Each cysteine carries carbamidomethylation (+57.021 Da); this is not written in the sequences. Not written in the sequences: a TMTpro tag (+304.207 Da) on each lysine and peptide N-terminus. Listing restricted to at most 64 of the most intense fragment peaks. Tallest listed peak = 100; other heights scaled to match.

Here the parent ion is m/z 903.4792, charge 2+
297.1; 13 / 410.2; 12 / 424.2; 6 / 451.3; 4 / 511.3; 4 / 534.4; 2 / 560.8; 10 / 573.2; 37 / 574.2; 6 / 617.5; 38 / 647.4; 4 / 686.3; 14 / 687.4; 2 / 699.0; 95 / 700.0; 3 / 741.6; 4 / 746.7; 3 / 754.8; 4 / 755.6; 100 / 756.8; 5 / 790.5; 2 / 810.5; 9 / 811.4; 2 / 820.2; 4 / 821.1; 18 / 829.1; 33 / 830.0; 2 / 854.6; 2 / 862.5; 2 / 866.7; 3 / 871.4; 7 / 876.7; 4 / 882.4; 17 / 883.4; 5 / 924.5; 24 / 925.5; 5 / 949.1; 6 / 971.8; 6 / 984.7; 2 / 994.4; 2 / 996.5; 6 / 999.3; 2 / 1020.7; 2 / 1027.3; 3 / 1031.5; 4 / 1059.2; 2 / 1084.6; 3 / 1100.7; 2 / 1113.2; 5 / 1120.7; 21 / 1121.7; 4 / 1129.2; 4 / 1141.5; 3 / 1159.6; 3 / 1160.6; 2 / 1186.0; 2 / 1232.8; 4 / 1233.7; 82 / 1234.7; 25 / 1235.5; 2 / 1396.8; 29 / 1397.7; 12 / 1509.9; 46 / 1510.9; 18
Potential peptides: {"SAAIYNPVIYIMM[+15.9949]": "tentative, 55%", "SAAIYNPVIYIM[+15.9949]M": "tentative, 45%"}
Too few site-determining ions to place the modification firmly.
Protein's organism: Homo sapiens | Measured neutral mass: 1804.944 Da
Peak assignments (first sequence): 297.1 is y2; 410.2 is y3; 573.2 is y4; 686.3 is y5; 882.4 is y7; 996.5 is y8; 1159.6 is y9; 534.4 is b3; 647.4 is b4; 810.5 is b5; 924.5 is b6; 1120.7 is b8; 1233.7 is b9; 1396.8 is b10; 1509.9 is b11; 574.2 is y4 iso1; 687.4 is y5 iso1; 811.4 is b5 iso1; 883.4 is y7 iso1; 925.5 is b6 iso1; 1121.7 is b8 iso1; 1160.6 is y9 iso1; 1234.7 is b9 iso1; 1510.9 is b11 iso1

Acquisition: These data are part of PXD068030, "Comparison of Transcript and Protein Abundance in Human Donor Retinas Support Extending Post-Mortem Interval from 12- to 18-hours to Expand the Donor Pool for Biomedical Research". The sample is from Homo sapiens. The sample: material: retina (macular punch inferior to fovea); mixed in multiplex: post-mortem interval 12 h and 18 h, 7 donors; fraction: high pH fraction 32% acetonitrile. enzyme=trypsin. The spectra come from Orbitrap Eclipse, and fragmentation was by CID. Expect fragment mass errors of up to 0.5 m/z.